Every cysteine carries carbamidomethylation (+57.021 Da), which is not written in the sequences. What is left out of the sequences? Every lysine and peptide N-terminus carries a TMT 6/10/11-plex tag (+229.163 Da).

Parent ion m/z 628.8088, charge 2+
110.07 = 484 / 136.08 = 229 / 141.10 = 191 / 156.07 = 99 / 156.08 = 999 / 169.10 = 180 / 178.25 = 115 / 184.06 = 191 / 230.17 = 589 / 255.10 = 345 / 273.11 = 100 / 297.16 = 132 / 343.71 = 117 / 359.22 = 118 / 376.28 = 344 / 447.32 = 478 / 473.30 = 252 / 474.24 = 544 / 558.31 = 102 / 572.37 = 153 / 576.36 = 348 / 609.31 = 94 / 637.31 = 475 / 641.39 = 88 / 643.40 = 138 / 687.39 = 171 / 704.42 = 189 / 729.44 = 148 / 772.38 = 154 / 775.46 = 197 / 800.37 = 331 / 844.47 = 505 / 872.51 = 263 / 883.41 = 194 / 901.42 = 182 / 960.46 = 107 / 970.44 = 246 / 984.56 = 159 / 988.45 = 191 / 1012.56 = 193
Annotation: 156.08 -> y1 +H, 359.22 -> b1 +E, 474.24 -> b2 +D, 637.31 -> b3 +Y, 800.37 -> b4 +Y, 901.42 -> b5 +T, 988.45 -> b6 +S, 883.41 -> b5-H2O, 970.44 -> b6-H2O, 609.31 -> a3, 772.38 -> a4, 960.46 -> a6, 110.07 -> immonium H, 136.08 -> immonium Y, 230.17 -> intact tag
Best candidate: EDYYTSIH
Match confidence: confident, 99%
Next best: n/a
Chemical formula: C54[13C]4H82N11[15N]O19
Calculated mass: 1255.5924 Da
Precursor mass error: +8.5 ppm
Intensity explained: 49%
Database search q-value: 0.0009
Organism: Desulfitobacterium hafniense
Residues the ladder does not order: none

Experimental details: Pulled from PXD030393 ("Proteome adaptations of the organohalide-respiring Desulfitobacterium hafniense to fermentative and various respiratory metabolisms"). Species sampled: Desulfitobacterium hafniense DCB-2. Peptides were generated by digestion with trypsin. How were the spectra acquired? On Orbitrap Fusion Lumos, using HCD.